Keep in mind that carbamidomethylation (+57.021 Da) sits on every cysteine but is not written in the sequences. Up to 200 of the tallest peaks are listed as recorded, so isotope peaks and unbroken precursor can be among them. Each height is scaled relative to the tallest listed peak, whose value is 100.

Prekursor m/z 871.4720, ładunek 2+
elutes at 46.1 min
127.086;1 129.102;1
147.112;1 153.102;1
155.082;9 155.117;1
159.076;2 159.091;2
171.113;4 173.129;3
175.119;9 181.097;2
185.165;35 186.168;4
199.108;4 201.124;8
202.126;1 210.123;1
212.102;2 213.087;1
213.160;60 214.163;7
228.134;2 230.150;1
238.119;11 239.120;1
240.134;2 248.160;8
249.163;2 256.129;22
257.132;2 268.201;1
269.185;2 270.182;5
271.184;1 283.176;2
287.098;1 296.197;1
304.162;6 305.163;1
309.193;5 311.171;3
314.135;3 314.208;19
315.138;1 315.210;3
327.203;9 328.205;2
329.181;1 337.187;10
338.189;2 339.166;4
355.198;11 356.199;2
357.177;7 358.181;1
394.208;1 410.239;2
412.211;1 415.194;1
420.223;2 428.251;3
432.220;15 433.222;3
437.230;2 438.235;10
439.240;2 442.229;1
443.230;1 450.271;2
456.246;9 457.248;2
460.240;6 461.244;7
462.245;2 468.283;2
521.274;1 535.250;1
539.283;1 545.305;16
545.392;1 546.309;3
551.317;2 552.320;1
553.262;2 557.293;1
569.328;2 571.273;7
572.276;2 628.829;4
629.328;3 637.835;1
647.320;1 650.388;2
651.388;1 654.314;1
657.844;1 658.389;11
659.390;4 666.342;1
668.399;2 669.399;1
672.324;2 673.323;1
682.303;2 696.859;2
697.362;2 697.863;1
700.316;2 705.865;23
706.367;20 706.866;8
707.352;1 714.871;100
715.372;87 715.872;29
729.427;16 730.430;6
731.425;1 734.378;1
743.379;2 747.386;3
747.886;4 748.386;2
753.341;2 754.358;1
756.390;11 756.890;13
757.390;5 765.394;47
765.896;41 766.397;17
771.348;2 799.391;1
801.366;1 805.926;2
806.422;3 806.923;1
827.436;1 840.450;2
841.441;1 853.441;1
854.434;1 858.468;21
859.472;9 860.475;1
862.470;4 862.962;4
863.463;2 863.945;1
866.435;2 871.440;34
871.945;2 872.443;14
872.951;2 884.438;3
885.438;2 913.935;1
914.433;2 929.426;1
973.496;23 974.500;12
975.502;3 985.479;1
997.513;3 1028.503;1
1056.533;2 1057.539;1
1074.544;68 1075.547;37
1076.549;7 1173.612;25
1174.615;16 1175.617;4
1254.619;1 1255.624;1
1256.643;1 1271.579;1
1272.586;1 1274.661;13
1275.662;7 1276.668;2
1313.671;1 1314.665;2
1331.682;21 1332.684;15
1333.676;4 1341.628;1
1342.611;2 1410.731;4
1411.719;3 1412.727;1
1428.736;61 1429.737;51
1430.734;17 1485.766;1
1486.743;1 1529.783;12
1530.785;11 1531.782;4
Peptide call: IVTPGTVTDEALLQER
Reliability: secure
PTMs: none
Elemental formula: C75H128N20O27
Mass error: +2.1 ppm
Explained intensity: 84%
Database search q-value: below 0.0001
Source protein: DNA mismatch repair protein MutS (mutS, Q7N8K0)
Order taken from the database: I1-V2
What each peak is: PG-CO internal = 127.09, PG internal = 155.08, GT internal = 159.08, TP-CO internal = 171.11, VT-CO internal = 173.13, y1 = 175.12, TP-H2O internal = 181.10, a2 = 185.17, a2+i = 186.17, TP internal = 199.11, VT internal = 201.12, VT internal+i = 202.13, b2 = 213.16, b2+i = 214.16, TPG-H2O internal = 238.12, TPG-H2O internal+i = 239.12, TPG internal = 256.13, TPG internal+i = 257.13, b3-H2O = 296.20, y2 = 304.16, y2+i = 305.16, b3 = 314.21, b3+i = 315.21, VTPG internal = 355.20, VTPG internal+i = 356.20, TPGT internal = 357.18, TPGT internal+i = 358.18, y3-NH3 = 415.19, y3 = 432.22, y3+i = 433.22, b5-H2O = 450.27, PGTVT internal = 456.25, PGTVT internal+i = 457.25, b5 = 468.28, y4 = 545.31, y4+i = 546.31, b6-H2O = 551.32, b6-H2O+i = 552.32, b6 = 569.33, PGTVTD internal = 571.27, PGTVTD internal+i = 572.28, y11-H2O(2+) = 628.83, y11-H2O(2+)+i = 629.33, y11(2+) = 637.84, b7-H2O = 650.39, b7-H2O+i = 651.39, y5 = 658.39, y5+i = 659.39, y12(2+) = 666.34, b7 = 668.40, b7+i = 669.40, y13-H2O(2+) = 705.87, y13-H2O(2+)+i = 706.37, y13-H2O(2+)+2i = 706.87, y13(2+) = 714.87, y13(2+)+i = 715.37, y13(2+)+2i = 715.87, y6 = 729.43, y6+i = 730.43, y6+2i = 731.43, y14-H2O(2+) = 756.39, y14-H2O(2+)+i = 756.89, y14-H2O(2+)+2i = 757.39, y14(2+) = 765.39, y14(2+)+i = 765.90, y14(2+)+2i = 766.40, y15-H2O(2+) = 805.93, y15-H2O(2+)+i = 806.42, y15-H2O(2+)+2i = 806.92, y7-NH3 = 841.44, y7 = 858.47, y7+i = 859.47, y7+2i = 860.48, p-H2O(2+) = 862.47, p-NH3(2+) = 862.96, p-NH3(2+)+i = 863.46, y8 = 973.50, y8+i = 974.50, y8+2i = 975.50, y9-H2O = 1056.53, y9-H2O+i = 1057.54, y9 = 1074.54, y9+i = 1075.55, y9+2i = 1076.55, y10 = 1173.61, y10+i = 1174.62, y10+2i = 1175.62, y11-H2O = 1256.64, y11 = 1274.66, y11+i = 1275.66, y11+2i = 1276.67, y12-H2O = 1313.67, y12-NH3 = 1314.67, y12 = 1331.68, y12+i = 1332.68, y12+2i = 1333.68, y13-H2O = 1410.73, y13-H2O+i = 1411.72, y13-H2O+2i = 1412.73, y13 = 1428.74, y13+i = 1429.74, y13+2i = 1430.73, y14 = 1529.78, y14+i = 1530.79, y14+2i = 1531.78

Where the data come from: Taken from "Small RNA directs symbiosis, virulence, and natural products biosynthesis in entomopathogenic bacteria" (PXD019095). In terms of species, the sample is from Photorhabdus laumondii. The protease here was trypsin. Measured on Q Exactive.